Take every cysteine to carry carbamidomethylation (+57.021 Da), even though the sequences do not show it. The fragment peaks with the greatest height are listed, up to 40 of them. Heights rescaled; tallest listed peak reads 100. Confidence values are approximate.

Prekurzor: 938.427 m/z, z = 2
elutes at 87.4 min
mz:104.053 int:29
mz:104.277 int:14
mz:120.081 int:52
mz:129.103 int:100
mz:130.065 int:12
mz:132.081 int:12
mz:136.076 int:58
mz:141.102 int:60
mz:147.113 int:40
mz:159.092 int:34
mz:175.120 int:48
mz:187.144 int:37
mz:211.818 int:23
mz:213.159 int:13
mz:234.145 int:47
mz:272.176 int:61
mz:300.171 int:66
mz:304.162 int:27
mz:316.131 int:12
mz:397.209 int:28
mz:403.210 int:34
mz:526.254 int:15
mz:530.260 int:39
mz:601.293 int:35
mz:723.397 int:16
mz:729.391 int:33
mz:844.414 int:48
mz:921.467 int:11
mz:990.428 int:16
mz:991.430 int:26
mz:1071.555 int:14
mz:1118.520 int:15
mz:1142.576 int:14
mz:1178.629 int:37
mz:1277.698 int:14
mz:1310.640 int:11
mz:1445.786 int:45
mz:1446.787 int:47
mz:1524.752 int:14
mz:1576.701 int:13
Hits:
1. LWEEAEKYWDEYSK: 0.99
Modified residues: none | Theoretical neutral mass: 1874.8363 Da | Matched intensity: 39% | Bonds covered: 7 of 13 | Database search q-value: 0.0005 | Organism: Clostridioides difficile | Order not shown by the fragments: L1-W2, E3-E6, Y8-D10
Assigned peaks: y(1)-H2O = 129.103, imm. Y = 136.076, y(1) = 147.113, imm. W = 159.092, y(2) = 234.145, a(2) = 272.176, b(2) = 300.171, y(3) = 397.209, y(4) = 526.254, y(7) = 990.428, y(8) = 1118.520, y(12) = 1576.701

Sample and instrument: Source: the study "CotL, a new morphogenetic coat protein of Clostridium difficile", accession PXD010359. Organism: Clostridioides difficile 630. The sample: strain: 630; material: spores; extract: total spore proteins, urea 8 M. Peptides were produced with trypsin as the protease. Acquisition: HCD on Q Exactive HF.